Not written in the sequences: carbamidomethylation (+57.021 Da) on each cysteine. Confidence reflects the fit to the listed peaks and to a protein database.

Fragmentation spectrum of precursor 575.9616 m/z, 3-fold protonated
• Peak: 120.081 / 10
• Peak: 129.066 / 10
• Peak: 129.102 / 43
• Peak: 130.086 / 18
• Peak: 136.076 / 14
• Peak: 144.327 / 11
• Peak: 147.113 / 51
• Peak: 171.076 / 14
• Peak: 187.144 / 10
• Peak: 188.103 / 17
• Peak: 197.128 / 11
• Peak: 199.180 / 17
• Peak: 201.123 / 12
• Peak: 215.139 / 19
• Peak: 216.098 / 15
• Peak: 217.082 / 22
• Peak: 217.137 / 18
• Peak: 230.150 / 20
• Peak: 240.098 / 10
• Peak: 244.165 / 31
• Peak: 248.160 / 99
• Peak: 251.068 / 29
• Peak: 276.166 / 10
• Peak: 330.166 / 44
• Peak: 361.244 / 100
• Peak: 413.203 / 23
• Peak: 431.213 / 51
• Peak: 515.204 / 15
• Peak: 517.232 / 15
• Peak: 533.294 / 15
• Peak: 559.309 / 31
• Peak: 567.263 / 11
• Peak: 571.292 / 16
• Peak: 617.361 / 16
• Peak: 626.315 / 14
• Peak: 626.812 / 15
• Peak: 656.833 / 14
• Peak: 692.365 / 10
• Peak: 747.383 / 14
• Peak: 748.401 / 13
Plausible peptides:
  NTQIQHQQMGINSVK [90%]
Molecular formula: C71H120N24O24S; Precursor mass error: +0.1 ppm; Share of listed intensity explained: 25%; Bond coverage: 5 of 14; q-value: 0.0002; Protein: Uncharacterized protein (PLOB_00040676, A0ABN8SFD6); Residues: 81-95; Taxon: Porites lobata; Observed mass: 1724.863 Da
Peaks accounted for:
y1-H2O 129.102
y1-NH3 130.086
y1 147.113
a2 188.103
b2 216.098
y10++ 571.292
y6 617.361
y11-H2O++ 626.315
y11-NH3++ 626.812
y13-NH3++ 747.383
y7 748.401

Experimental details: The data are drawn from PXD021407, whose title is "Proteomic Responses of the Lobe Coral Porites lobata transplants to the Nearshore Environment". The sample was taken from Porites lobata. Sample conditions: material: coral fragment; extract: host S9 post-mitochondrial protein fraction, tryptic digest. Proteins were digested with trypsin. Acquisition details: instrument Q Exactive, fragmentation HCD.